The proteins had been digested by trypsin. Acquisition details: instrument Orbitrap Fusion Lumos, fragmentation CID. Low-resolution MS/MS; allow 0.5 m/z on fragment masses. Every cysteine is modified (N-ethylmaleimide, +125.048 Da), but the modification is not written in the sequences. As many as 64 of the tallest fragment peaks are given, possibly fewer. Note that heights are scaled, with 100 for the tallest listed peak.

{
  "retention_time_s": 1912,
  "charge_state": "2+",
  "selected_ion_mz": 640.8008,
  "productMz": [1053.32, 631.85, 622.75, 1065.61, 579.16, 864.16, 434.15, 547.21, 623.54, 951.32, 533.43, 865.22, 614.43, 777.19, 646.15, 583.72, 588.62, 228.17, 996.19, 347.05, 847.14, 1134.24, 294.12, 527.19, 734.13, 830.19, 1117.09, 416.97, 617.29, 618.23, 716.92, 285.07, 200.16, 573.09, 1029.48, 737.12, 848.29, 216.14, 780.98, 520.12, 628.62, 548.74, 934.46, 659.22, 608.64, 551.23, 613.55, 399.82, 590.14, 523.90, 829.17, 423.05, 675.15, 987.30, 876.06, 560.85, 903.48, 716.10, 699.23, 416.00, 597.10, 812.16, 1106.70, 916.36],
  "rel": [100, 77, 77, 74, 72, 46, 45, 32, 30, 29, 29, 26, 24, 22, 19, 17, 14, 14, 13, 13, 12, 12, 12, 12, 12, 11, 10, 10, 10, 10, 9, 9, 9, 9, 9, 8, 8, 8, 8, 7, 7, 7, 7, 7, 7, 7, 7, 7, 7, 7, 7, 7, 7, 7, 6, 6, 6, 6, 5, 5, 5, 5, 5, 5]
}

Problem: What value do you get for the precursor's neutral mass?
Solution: 1279.587 Da, obtained as 2 × (m/z − 1.00728).

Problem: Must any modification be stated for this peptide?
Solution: No, none to report.

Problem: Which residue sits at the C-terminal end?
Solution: The residue is lysine (K).

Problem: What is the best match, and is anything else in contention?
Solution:
#1 NLGMQDAQEFK (0.99)

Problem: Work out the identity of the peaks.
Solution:
y2	294.12
y3	423.05
y4	551.23
y6	737.12
y8	996.19
y9	1053.32
y10²⁺	583.72
b2	228.17
b3	285.07
b4	416.00
b6	659.22
b9	987.30
b10	1134.24
a2	200.16
b5-NH3 or y9²⁺	527.19
prec-H2O²⁺	631.85